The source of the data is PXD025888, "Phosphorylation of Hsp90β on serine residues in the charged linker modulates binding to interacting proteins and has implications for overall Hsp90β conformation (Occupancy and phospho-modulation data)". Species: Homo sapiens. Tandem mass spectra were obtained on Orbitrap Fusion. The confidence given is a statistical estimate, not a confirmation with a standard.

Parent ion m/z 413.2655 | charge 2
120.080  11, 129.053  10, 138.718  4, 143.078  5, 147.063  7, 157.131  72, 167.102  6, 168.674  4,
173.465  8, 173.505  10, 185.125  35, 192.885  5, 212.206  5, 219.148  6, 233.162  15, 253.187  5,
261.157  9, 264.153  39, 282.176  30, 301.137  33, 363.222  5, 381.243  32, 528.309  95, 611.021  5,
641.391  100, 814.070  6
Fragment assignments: b6 (641.391), y4 (528.309), a2 (157.131), b2 (185.125), y3 (381.243), y2 (282.176), internal LF-CO (233.162), imm(F) (120.080), internal LF (261.157)
Assignment: ALLFVPR[Label:13C(6)15N(4)] [good]
Calculated monoisotopic mass: 824.5148 Da; Precursor mass error: +2.0 ppm; Cleavages seen: 5 of 6; Observed mass: 824.516 Da; Order taken from the database: A1-L2